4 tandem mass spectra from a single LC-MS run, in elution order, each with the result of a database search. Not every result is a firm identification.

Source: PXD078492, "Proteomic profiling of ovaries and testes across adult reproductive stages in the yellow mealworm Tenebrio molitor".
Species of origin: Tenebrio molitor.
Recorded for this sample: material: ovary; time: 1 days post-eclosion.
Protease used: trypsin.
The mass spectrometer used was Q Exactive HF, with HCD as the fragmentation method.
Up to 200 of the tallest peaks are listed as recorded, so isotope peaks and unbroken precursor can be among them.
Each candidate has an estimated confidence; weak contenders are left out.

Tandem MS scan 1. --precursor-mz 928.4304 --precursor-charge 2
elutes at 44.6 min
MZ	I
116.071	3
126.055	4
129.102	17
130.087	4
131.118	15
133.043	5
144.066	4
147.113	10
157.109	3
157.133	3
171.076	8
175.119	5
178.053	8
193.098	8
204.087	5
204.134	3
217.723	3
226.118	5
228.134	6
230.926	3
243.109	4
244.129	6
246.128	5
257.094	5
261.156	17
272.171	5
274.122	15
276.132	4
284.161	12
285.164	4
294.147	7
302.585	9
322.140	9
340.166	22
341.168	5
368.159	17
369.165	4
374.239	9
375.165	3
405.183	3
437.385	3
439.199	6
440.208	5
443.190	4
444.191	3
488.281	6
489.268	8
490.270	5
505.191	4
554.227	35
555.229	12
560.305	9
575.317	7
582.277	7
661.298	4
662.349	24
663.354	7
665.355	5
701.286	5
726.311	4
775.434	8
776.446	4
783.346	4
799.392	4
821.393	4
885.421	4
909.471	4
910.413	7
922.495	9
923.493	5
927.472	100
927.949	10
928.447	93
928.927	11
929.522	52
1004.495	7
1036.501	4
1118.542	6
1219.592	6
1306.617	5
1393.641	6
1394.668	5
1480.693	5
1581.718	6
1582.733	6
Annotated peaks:
129.102,y(1)-H2O
130.087,y(1)-NH3
133.043,imm(C(cam))
147.113,y(1)
244.129,y(2)-NH3
246.128,a(2)
261.156,y(2)
274.122,b(2)
374.239,y(3)
375.165,b(3)
488.281,y(4)
575.317,y(5)
662.349,y(6)
663.354,y(6) iso1
775.434,y(7)
1004.495,y(9)
1118.542,y(10)
1219.592,y(11)
1306.617,y(12)
1393.641,y(13)
1480.693,y(14)
1581.718,y(15)
1582.733,y(15) iso1
Leading candidate: LC(cam)TSSSTNDNISSNLNK with an M+1 precursor
ID confidence: 99%

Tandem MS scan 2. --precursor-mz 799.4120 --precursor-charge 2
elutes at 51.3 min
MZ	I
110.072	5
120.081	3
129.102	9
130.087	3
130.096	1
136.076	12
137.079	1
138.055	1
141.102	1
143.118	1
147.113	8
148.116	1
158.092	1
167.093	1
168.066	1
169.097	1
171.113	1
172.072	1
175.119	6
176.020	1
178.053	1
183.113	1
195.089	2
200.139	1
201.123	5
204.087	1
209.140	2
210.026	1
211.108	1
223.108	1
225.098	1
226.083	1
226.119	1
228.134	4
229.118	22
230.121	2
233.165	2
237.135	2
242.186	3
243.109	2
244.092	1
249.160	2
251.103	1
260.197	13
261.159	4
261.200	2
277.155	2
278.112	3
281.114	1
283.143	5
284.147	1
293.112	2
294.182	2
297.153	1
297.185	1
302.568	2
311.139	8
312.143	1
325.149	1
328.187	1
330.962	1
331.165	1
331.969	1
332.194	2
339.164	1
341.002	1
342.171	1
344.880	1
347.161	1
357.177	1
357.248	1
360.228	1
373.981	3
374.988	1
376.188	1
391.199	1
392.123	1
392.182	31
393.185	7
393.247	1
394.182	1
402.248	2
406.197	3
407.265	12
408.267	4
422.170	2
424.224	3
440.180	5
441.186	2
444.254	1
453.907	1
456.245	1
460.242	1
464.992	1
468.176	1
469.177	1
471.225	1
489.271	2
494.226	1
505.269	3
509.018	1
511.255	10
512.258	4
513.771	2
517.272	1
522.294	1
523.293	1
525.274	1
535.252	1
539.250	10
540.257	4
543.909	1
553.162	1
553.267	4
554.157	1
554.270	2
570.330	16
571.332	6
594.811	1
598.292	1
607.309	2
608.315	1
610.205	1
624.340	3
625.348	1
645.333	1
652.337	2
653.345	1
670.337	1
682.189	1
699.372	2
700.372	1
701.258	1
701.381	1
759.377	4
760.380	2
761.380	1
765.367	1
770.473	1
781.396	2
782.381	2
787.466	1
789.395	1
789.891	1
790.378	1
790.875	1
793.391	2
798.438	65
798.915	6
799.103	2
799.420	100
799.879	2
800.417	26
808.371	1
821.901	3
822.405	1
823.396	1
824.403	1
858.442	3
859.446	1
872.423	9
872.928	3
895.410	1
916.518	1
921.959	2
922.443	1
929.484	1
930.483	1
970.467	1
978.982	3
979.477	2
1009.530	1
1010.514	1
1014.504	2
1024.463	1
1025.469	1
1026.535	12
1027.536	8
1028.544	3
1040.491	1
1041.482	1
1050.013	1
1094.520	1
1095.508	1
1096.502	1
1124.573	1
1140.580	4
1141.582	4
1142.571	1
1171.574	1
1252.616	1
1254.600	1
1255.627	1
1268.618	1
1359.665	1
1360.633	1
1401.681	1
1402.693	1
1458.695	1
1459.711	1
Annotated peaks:
158.092,y(1)-NH3
175.119,y(1)
201.123,a(2)
211.108,b(2)-H2O
229.118,b(2)
230.121,b(2) iso1
283.143,int NPA
284.147,int NPA iso1
328.187,b(3)
339.164,int EVQ-H2O
357.177,int EVQ
402.248,y(3)
456.245,b(4)
513.771,y(9)^2
517.272,y(4)
553.267,b(5)-NH3
554.270,b(5)-NH3 iso1
645.333,y(5)
759.377,y(6)
760.380,y(6) iso1
761.380,y(6) iso2
789.891,p-NH3^2
858.442,y(7)
859.446,y(7) iso1
929.484,y(8)
930.483,y(8) iso1
1026.535,y(9)
1027.536,y(9) iso1
1028.544,y(9) iso2
1140.580,y(10)
1141.582,y(10) iso1
Leading candidate: VEVQNPAVNQDNIR with an M+2 precursor
ID confidence: 99%

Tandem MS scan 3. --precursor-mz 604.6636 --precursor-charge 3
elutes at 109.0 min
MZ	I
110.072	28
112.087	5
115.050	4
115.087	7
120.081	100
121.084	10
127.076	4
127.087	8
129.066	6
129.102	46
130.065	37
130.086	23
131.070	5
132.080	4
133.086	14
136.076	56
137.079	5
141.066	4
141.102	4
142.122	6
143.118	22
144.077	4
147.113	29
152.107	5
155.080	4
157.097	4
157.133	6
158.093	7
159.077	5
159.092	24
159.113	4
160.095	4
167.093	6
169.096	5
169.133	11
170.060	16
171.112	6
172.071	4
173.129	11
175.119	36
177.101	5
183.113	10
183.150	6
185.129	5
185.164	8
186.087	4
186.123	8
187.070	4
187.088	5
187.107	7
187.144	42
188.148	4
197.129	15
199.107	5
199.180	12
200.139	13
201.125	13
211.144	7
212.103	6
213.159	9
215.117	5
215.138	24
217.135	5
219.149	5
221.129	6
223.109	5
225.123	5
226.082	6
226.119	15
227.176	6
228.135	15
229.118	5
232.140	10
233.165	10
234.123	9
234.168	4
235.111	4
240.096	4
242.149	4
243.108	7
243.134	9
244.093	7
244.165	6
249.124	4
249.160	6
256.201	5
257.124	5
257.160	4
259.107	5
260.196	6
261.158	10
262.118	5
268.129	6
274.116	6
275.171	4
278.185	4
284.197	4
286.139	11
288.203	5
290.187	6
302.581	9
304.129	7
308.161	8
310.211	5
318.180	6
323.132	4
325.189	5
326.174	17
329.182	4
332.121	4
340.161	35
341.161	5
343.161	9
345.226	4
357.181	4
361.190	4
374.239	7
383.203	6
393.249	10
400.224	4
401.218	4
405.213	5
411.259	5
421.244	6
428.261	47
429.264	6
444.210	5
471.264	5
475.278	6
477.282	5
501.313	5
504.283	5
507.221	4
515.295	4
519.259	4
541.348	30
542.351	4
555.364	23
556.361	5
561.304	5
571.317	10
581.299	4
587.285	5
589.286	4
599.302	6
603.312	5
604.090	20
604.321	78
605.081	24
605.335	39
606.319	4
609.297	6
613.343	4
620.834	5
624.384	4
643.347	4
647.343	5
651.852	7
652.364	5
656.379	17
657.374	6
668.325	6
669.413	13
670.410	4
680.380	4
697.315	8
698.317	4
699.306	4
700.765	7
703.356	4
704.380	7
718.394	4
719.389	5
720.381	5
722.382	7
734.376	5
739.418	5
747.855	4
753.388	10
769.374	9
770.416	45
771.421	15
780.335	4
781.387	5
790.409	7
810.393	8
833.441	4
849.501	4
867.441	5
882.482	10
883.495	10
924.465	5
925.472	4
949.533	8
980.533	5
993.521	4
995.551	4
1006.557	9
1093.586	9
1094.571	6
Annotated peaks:
110.072,imm(H)
120.081,imm(F)
121.084,imm(F) iso1
129.102,y(1)-H2O
130.086,y(1)-NH3
147.113,y(1)
187.144,a(2)
188.148,a(2) iso1
197.129,b(2)-H2O
215.138,b(2)
244.165,y(4)^2
261.158,y(2)
310.211,b(3)-H2O
374.239,y(3)
475.278,y(8)^2
571.317,b(5)
620.834,y(11)^2
624.384,y(5)
722.382,y(6)-NH3
739.418,y(6)
790.409,y(14)-NH3^2
949.533,y(8)
1006.557,y(9)
1093.586,y(10)
Leading candidate: LTIENFSGPLDHLLNK with an M+1 precursor
ID confidence: 99%

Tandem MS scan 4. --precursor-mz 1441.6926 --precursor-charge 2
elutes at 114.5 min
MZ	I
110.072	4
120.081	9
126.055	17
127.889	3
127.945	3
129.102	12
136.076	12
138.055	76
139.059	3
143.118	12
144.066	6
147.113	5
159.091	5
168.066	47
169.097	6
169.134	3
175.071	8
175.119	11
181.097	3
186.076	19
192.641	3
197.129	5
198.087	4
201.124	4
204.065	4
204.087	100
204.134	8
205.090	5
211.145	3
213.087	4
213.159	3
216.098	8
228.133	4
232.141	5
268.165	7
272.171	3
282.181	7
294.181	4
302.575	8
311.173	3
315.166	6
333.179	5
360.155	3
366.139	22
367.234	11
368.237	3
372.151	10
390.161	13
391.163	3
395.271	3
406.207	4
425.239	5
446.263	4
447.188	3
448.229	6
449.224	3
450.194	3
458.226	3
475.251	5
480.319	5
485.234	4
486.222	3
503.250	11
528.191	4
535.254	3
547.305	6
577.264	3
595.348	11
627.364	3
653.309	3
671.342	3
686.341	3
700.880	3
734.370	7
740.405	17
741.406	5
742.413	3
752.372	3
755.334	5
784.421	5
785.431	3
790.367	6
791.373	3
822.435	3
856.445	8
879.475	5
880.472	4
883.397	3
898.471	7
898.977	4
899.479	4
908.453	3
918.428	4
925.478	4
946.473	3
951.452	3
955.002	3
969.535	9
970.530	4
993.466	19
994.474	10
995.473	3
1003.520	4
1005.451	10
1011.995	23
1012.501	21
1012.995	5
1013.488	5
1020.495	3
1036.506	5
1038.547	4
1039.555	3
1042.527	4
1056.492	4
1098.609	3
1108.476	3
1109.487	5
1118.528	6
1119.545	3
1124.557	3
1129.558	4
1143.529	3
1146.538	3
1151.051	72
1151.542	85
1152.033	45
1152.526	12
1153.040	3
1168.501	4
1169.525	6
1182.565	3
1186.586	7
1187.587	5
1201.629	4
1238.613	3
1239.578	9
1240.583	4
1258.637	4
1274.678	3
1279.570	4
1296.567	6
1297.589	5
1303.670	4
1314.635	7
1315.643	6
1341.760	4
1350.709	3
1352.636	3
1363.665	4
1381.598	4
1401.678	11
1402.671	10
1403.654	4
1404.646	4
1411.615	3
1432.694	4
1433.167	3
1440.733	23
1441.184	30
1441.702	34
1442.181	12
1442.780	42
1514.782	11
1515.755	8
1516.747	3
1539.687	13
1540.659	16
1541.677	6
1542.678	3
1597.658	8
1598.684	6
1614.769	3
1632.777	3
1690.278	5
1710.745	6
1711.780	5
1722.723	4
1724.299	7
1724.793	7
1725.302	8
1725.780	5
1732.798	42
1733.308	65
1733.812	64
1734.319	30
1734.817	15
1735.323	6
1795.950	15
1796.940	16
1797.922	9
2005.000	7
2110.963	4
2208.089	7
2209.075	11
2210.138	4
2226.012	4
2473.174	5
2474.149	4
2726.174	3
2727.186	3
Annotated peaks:
129.102,a(2)
136.076,imm(Y)
159.091,imm(W)
175.119,y(1)
232.141,y(2)
406.207,y(4)
535.254,y(5)
755.334,y(7)
1168.501,y(10)
1169.525,y(21)^2
1279.570,y(11)-NH3
1296.567,y(11)
1411.615,y(12)
1540.659,y(13)
1597.658,y(14)
1710.745,y(15)
Leading candidate: VGWSLLDTGLQLGEDKYSYGYESSGR with an M+2 precursor
ID confidence: 70%
Lower-ranked matches: VGWSLLDTGLQ(deam)LGEDKYSYGYESSGR with an M+1 precursor [5%]; something else [25%]